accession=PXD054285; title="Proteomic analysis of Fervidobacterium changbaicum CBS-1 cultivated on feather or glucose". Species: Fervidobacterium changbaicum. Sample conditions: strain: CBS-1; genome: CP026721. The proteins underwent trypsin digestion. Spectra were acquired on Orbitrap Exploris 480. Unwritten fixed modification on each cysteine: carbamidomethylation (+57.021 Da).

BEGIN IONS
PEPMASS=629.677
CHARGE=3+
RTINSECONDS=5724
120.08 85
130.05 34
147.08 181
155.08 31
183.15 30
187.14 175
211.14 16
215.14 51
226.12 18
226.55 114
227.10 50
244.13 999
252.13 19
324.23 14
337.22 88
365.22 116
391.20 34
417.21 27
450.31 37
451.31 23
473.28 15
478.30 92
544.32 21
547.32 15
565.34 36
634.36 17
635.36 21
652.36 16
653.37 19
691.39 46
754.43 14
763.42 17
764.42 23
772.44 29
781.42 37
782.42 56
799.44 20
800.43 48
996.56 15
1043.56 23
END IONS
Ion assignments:
473.28: y4
544.32: y5
691.39: y6
120.08: imm. F
Match: LVPGFEAPTNAVFALANR (prob. 60%)